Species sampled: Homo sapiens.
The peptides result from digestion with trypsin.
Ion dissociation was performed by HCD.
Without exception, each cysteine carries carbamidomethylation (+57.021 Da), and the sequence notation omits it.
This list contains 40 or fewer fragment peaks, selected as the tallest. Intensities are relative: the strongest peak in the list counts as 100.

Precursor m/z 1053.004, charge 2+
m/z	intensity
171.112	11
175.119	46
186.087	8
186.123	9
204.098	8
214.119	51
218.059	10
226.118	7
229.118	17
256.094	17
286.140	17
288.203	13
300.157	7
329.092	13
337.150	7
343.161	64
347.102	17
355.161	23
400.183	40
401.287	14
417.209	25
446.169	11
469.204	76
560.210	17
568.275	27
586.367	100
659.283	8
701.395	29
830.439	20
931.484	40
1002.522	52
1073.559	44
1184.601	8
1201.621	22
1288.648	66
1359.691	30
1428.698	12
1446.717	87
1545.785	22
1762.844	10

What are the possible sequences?
* [Carbamyl]-AVEGCVSASQAATEDGQLLR [high, 99%]

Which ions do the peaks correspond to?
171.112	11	none
175.119	46	y1
186.087	8	int. GQ
186.123	9	a2
204.098	8	none
214.119	51	b2
218.059	10	int. GC
226.118	7	none
229.118	17	int. VE
256.094	17	none
286.140	17	int. VEG
288.203	13	y2
300.157	7	none
329.092	13	int. EGC-H2O
337.150	7	none
343.161	64	b3
347.102	17	int. EGC
355.161	23	none
400.183	40	b4
401.287	14	y3
417.209	25	none
446.169	11	int. VEGC
469.204	76	none
560.210	17	b5
568.275	27	none
586.367	100	y5
659.283	8	b6
701.395	29	y6
830.439	20	y7
931.484	40	y8
1002.522	52	y9
1073.559	44	y10
1184.601	8	y11-NH3
1201.621	22	y11
1288.648	66	y12
1359.691	30	y13
1428.698	12	y14-H2O
1446.717	87	y14
1545.785	22	y15
1762.844	10	y17

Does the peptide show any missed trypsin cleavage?
None present.

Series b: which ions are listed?
b2, b3, b4, b5 and b6.

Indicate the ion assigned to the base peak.
Peak at m/z 586.367, assigned y5: the last 5 residues (GQLLR), charge 1+.

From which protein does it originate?
Talin-1 (TLN1, Q9Y490), residues 746 to 765.